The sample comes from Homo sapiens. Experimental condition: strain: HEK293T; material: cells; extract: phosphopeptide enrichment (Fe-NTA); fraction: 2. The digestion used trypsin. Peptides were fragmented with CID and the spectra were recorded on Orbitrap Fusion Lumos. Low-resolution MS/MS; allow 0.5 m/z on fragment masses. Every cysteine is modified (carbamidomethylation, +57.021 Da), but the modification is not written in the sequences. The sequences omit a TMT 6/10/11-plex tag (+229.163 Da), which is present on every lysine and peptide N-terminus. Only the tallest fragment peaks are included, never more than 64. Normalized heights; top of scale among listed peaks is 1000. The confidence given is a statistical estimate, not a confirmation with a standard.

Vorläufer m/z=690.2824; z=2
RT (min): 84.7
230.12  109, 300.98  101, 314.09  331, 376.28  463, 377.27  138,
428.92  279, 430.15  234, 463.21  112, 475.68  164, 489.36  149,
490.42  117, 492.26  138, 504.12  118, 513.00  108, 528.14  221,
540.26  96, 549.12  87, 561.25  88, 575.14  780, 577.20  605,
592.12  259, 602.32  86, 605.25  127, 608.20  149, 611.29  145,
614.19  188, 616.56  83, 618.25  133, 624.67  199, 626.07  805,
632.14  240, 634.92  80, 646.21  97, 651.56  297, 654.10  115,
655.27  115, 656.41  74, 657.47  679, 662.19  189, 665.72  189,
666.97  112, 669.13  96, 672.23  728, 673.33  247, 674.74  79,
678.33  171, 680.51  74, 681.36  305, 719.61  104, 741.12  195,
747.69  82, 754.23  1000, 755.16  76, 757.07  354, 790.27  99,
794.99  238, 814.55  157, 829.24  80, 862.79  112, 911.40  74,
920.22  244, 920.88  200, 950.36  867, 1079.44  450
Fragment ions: {"300.98": "y2 +S[+79.9663]D", "626.07": "y5 +PVE", "741.12": "y6 +D", "492.26": "b2 +DF", "754.23": "b4 +FD", "950.36": "b6 +PV", "1079.44": "b7 +E", "528.14": "y5-98", "790.27": "y7-98", "611.29": "a3", "681.36": "precursor-18(2+)", "755.16": "b4 13C"}
ID: DFFDPVES[+79.9663]D, almost certain, 98%
Elemental formula: C56[13C]4H84N10[15N]O24P | Monoisotopic mass: 1378.5533 Da | Cleavages seen: 5 of 8 | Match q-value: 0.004 | Source protein: U3 small nucleolar ribonucleoprotein protein MPP10 (MPHOSPH10, O00566) | Neutral mass: 1378.550 Da | Termini: one end was not made by the enzyme | Order not fixed by the main ion series: D1-F2, P5-V6, S8-D9